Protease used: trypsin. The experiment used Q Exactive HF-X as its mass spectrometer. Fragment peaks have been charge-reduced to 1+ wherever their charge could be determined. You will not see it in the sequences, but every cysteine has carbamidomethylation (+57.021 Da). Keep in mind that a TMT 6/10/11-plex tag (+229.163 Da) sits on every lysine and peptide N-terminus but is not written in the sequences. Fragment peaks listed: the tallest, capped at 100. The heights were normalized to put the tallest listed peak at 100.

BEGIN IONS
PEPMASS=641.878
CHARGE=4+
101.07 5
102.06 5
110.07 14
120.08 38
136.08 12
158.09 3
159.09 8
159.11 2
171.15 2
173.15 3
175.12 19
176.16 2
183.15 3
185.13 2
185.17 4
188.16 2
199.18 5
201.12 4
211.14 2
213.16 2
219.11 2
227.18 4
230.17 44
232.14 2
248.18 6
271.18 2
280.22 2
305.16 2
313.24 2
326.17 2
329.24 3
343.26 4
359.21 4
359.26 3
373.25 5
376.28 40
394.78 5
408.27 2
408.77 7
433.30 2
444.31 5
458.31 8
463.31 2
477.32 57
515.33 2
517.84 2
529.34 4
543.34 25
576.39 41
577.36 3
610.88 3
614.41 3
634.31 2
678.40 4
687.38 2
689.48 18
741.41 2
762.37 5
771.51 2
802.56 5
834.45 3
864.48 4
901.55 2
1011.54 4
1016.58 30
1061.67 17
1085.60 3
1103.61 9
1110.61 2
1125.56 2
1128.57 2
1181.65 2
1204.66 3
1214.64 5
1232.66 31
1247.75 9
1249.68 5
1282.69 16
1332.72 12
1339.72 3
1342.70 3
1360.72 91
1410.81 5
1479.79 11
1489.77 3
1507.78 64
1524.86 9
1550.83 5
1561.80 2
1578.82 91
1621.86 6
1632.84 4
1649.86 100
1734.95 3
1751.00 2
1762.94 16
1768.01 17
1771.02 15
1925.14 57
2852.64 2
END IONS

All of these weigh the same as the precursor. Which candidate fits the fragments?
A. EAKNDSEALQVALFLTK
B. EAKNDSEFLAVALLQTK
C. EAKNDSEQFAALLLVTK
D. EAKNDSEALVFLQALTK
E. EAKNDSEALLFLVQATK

Candidate C: EAKNDSEQFAALLLVTK. Looking at matched b and y ions, we get 7 for A, 7 for B, 15 for C, 7 for D and 7 for E.

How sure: confident, 99%
Labelled peaks: 101.07 = Imm-Q, 102.06 = Imm-E, 120.08 = Imm-F, 185.13 = int(AL), 185.17 = int(LV-CO), 199.18 = int(LL-CO), 201.12 = int(VT), 213.16 = int(LV), 219.11 = int(FA), 227.18 = int(LL), 230.17 = cleaved tag, 359.21 = b1, 376.28 = y1, 477.32 = y2, 576.39 = y3, 689.48 = y4, 802.56 = y5, 901.55 = b4, 1016.58 = b5, 1085.60 = b6-H2O, 1103.61 = b6, 1204.66 = a7, 1214.64 = b7-H2O, 1232.66 = b7, 1332.72 = a8, 1342.70 = b8-H2O, 1360.72 = b8, 1479.79 = a9, 1489.77 = b9-H2O, 1507.78 = b9, 1550.83 = a10, 1561.80 = b10-NH3, 1578.82 = b10, 1621.86 = a11, 1632.84 = b11-NH3, 1649.86 = b11, 1734.95 = a12, 1762.94 = b12